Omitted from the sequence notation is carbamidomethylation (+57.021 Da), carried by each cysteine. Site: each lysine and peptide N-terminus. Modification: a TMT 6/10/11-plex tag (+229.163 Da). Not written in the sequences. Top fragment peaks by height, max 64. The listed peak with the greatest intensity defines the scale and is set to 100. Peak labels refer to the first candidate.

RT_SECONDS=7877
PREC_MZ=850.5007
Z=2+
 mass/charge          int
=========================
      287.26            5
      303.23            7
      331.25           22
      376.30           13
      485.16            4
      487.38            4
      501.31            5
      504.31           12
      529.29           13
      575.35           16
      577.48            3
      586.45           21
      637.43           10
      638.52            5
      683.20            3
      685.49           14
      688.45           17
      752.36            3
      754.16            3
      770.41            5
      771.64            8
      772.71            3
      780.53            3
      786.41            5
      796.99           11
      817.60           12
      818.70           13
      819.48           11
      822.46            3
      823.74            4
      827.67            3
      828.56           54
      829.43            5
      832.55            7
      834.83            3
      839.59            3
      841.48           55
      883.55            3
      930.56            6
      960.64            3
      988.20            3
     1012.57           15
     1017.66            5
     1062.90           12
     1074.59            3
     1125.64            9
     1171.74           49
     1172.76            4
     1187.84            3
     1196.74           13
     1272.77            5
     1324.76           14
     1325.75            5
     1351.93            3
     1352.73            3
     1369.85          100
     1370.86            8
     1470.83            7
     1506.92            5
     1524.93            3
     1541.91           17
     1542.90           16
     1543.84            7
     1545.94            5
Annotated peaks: y1 = 376.30, y2 = 504.31, y3 = 575.35, y4 = 688.45, y5 = 817.60, y6 = 930.56, y7 = 1017.66, y8 = 1074.59, y9 = 1171.74, y9++ = 586.45, y10 = 1272.77, y11 = 1369.85, y11++ = 685.49, b1 = 331.25, b3 = 529.29, b6 = 770.41, b7 = 883.55, b8 = 1012.57, b9 = 1125.64, b10 = 1196.74, b11 = 1324.76, y2-NH3 = 487.38, y11-H2O = 1351.93, b6-H2O = 752.36, a1 = 303.23, a3 = 501.31, parent-H2O++ = 841.48, y9 isotope = 1172.76, b11 isotope = 1325.75, y11 isotope = 1370.86
ID: TPTPGSLELAQK (0.99)
Modified residues: only the fixed ones | Formula: C70[13C]8H132N16[15N]2O23 | Monoisotopic mass: 1698.9922 Da | Matched intensity: 65% | Source protein: Arylacetamide deacetylase (Aadac, Q9QZH8) | Organism: Rattus norvegicus | Measured neutral mass: 1698.987 Da

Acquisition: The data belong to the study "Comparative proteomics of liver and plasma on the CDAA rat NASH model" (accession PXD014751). Sample: Rattus norvegicus. The sample: strain: Han Wistar (RjHan:WI); time: 12 weeks on diet; diet: CDAA and CSAA animals mixed in one TMT plex. The digestion used trypsin. The spectra come from Orbitrap Fusion Lumos, and fragmentation was by CID. Fragment tolerance: 0.5 m/z.